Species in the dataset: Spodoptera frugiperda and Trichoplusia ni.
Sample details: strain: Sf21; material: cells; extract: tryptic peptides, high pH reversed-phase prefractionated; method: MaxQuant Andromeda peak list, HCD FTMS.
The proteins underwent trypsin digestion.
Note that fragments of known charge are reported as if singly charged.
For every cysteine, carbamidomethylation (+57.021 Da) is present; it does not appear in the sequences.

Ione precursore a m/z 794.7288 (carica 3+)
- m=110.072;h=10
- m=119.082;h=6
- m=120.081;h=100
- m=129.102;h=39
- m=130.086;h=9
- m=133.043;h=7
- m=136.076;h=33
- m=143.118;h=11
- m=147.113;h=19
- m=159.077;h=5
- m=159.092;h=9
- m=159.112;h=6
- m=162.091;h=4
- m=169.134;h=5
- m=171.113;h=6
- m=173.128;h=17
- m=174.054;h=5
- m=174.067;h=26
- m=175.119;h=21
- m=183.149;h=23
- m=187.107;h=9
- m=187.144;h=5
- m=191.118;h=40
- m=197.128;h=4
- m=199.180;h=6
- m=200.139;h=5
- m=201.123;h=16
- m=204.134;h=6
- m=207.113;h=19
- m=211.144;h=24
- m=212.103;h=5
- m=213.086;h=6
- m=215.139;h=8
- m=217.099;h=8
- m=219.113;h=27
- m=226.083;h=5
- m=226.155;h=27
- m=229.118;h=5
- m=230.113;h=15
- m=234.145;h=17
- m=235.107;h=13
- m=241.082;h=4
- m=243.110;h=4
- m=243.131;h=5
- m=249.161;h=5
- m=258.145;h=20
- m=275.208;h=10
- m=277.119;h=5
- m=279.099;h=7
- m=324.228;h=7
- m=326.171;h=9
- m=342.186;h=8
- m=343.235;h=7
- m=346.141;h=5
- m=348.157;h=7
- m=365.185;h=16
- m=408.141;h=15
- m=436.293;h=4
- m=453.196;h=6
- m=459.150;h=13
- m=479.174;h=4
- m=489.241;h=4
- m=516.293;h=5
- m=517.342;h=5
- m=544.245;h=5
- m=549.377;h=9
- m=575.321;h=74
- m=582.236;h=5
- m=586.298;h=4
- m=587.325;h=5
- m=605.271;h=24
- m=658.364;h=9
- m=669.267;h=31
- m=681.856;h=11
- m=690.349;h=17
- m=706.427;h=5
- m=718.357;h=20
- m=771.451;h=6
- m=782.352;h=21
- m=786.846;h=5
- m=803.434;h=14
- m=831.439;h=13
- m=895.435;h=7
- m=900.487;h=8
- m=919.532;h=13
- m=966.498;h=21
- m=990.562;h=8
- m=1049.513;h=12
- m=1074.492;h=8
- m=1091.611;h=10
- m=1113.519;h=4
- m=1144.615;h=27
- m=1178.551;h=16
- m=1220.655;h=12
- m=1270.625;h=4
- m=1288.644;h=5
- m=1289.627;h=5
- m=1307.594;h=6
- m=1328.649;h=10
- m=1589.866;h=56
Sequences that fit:
1. FSEDCPKPILTQYLDPLMSK - 99%
Elemental formula: C107H168N24O33S2
Intensity explained: 36%
Bonds covered: 10 of 19
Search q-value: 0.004
Specificity: one end was not made by the enzyme
Order not shown by the fragments: F1-S2, E3-D4, C5-I9, L10-Q12, P16-L17
Interpreted peaks:
mz,ion
120.081,Imm-F
129.102,y1-18
130.086,y1-17
133.043,Imm-C(cam)
136.076,Imm-Y
147.113,y1
207.113,a2
217.099,b2-18
234.145,y2
235.107,b2
324.228,internal PIL
326.171,internal LDP
342.186,internal PLM
346.141,b3-18
348.157,y3-17
365.185,y3
436.293,internal PKPI
479.174,b4
549.377,internal PKPIL
575.321,y5
690.349,y6
803.434,y7
895.435,b15-18^2
966.498,y8
1074.492,b9
1270.625,b11-18